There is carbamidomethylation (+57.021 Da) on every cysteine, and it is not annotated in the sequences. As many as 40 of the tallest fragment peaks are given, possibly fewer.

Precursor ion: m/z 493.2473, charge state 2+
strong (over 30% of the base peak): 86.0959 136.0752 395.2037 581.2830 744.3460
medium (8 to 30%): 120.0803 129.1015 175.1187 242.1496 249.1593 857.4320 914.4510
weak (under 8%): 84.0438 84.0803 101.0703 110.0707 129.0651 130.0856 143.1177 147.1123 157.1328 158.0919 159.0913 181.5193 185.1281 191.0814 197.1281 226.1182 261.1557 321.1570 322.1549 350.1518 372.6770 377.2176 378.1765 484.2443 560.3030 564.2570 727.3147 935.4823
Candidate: AGLYWGYR
P(correct): 99%
Modified residues: none
Precursor mass error: -1.7 ppm
Explained intensity: 82%
Cleavages seen: 6 of 7
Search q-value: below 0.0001
Protein: RNA methyltransferase (TGME49_285950, S8F8I2)
Residues: 706-713
Residues the ladder does not order: G6-Y7
Peak assignments:
  744.3460 y5+
  581.2830 y4+
  86.0959 L/I immonium
  136.0752 Y immonium
  395.2037 y3+
  242.1496 b3+
  914.4510 y7+
  175.1187 y1+
  857.4320 y6+
  564.2570 y4-NH3+
  159.0913 W immonium
  378.1765 y3-NH3+
  322.1549 internal YW-CO
  101.0703 a2+
  129.0651 b2+
  372.6770 y5++
  350.1518 internal YW
  484.2443 p-H2O++
  727.3147 y5-NH3+
  158.0919 y1-NH3+
  321.1570 y2-NH3+

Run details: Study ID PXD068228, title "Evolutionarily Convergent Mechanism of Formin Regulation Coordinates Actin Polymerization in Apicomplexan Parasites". Origin (species): Toxoplasma gondii ME49. Recorded for this sample: strain: ME49; extract: in-gel tryptic digest. Peptides were produced with trypsin as the protease. What were the spectra measured on? Orbitrap Eclipse.